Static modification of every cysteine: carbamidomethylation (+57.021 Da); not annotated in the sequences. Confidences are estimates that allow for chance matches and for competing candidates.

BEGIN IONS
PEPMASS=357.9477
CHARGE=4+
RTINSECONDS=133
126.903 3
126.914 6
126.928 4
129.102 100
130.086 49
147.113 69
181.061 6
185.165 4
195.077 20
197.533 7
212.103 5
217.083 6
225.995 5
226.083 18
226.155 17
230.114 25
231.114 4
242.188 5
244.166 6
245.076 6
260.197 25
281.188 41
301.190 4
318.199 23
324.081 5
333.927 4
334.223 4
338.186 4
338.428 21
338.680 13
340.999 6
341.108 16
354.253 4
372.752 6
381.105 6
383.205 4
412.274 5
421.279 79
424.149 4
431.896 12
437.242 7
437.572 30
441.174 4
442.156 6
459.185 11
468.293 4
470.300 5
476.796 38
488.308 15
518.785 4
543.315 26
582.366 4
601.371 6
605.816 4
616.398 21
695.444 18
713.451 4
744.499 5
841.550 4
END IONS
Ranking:
1. TQNDEPKKEVIK, 0.99
Mass error: -0.2 ppm; Matched intensity: 69%; Bonds covered: 9 of 11; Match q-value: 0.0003; Order taken from the database: T1-Q2, E9-V10
Annotation:
129.102  y1-H2O
130.086  y1-NH3
147.113  y1
212.103  b2-H2O
217.083  internal DE-CO
226.155  internal PK
230.114  b2
231.114  b2 13C
242.188  y2-H2O
245.076  internal DE
260.197  y2
281.188  y7^3+
354.253  internal PKK
372.752  y6^2+
412.274  y7-H2O^2+
421.279  y7^2+
441.174  b4-H2O
442.156  b4-NH3
459.185  b4
470.300  y4-H2O
476.796  y8-H2O^2+
488.308  y4
543.315  y9^2+
616.398  y5
695.444  internal PKKEVI
744.499  y6
841.550  y7

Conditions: Digested with trypsin. Fragmentation mode: HCD.